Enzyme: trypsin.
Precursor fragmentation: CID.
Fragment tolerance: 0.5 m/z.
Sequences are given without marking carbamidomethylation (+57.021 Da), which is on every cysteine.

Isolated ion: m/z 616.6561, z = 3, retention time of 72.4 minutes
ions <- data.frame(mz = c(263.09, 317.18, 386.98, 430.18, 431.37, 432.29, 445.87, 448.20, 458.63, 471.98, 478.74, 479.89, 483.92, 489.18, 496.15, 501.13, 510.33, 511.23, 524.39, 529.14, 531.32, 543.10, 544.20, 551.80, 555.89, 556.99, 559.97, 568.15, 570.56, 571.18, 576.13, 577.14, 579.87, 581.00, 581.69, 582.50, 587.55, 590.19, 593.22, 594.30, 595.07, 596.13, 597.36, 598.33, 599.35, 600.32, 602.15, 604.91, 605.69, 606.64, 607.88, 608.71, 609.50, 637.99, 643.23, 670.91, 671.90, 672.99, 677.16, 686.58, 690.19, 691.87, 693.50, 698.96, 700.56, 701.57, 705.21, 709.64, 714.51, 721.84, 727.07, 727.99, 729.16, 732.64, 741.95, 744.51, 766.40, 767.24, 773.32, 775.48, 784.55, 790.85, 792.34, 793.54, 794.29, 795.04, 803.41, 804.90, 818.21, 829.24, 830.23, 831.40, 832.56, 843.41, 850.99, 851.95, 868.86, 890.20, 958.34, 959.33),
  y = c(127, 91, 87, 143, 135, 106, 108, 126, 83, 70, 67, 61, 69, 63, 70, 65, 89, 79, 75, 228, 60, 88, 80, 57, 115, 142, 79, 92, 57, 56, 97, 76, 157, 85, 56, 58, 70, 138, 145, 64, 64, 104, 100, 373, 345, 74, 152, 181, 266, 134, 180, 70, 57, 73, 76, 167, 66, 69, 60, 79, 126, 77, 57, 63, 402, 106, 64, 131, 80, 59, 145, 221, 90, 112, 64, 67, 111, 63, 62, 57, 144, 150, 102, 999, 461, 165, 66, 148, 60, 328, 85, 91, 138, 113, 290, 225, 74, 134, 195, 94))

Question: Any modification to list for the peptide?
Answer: Negative.

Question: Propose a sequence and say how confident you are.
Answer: FDWDKVVEGDNIIGLK
Assignment confidence: 0.99

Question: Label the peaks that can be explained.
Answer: 263.09 [b2], 317.18 [y3], 430.18 [y4], 445.87 [b7^2], 510.33 [b8^2], 543.10 [y5], 596.13 [b10^2], 700.56 [y13^2], 709.64 [b12^2], 766.40 [b13^2], 793.54 [y14^2], 829.24 [y8], 830.23 [y8 iso1], 850.99 [y15^2], 890.20 [b7], 958.34 [y9], 959.33 [y9 iso1]